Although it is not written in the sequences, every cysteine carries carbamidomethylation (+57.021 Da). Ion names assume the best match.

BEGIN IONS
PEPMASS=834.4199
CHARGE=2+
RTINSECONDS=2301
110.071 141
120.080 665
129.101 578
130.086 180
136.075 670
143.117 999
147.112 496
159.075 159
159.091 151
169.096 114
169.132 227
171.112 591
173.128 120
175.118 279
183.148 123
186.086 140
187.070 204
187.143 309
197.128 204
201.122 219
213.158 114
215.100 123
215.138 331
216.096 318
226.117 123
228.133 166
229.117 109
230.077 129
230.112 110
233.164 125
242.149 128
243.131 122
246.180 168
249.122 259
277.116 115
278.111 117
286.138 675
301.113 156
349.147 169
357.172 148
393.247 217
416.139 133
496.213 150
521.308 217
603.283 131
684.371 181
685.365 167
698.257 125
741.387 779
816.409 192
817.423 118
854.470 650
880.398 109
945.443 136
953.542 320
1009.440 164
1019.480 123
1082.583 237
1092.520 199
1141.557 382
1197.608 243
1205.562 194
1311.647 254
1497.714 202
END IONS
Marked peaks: y1 +K = 147.112, y2 +V = 246.180, y3 +F = 393.247, y4 +Q = 521.308, y5 +Y = 684.371, y6 +G = 741.387, y7 +I = 854.470, y8 +V = 953.542, y9 +E = 1082.583, y10 +D = 1197.608, y11 +N = 1311.647, y13 +DA = 1497.714, b2 +AV = 171.112, b3 +D = 286.138, b4 +A = 357.172, y1-H2O = 129.101, y1-NH3 = 130.086, b7-NH3 = 698.257, a2 = 143.117, int(DA-CO) = 159.075, int(AN) = 186.086, int(DA) = 187.070, int(EV-CO) = 201.122, int(VI) = 213.158, int(VD) = 215.100, int(EV) = 229.117, int(ND) = 230.077, int(DAN) = 301.113, int(GYQ) = 349.147, int(DAND) = 416.139, int(GYQF) = 496.213, Imm-F = 120.080, Imm-Y = 136.075
Top hit: AVDANDEVIGYQFVK - very high, 99%
Mods: none
Theoretical neutral mass: 1666.8203 Da
Error: +3.0 ppm
Matched intensity: 65%
Observed mass: 1666.825 Da
Order taken from the database: A1-V2

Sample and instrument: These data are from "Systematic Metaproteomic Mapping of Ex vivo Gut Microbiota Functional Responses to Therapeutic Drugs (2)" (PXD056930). Experimental condition: organism: human gut metagenome; material: feces (ex vivo cultured gut microbiota). Proteolytic enzyme: trypsin. MS2 spectra: HCD, acquired on Orbitrap Exploris 480.